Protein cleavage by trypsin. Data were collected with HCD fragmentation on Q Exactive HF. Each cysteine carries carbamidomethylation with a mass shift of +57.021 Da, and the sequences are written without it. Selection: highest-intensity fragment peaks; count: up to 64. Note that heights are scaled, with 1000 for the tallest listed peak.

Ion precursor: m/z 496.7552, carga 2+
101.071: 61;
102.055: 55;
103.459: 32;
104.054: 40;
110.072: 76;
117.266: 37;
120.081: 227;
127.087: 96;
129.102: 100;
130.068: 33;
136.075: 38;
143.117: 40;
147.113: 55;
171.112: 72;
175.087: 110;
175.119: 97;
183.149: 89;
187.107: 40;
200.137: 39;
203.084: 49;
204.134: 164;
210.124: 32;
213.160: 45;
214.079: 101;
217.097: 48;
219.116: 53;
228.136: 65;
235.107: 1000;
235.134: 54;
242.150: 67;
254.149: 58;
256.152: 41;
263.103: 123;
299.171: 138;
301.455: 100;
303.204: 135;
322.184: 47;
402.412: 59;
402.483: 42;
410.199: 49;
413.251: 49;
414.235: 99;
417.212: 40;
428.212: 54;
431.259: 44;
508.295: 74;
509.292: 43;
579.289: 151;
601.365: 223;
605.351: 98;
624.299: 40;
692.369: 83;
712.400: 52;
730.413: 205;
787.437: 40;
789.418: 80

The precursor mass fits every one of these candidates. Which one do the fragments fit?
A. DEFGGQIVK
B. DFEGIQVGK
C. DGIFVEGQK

Best fit: B
Matches (b and y ions) = 2 for A, 7 for B and 1 for C.

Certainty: 0.99
Assigned peaks: 235.107 = a2, 120.081 = Imm-F, 601.365 = y6, 730.413 = y7, 204.134 = y2, 299.171 = int GIQ, 303.204 = y3, 263.103 = b2, 129.102 = y1-H2O, 414.235 = y4-NH3, 171.112 = int GI, 242.150 = int IQ, 228.136 = int QV, 101.071 = Imm-Q, 147.113 = y1, 102.055 = Imm-E, 428.212 = int EGIQ, 712.400 = y7-H2O, 413.251 = y4-H2O, 431.259 = y4, 143.117 = int GI-CO, 187.107 = y2-NH3, 200.137 = int QV-CO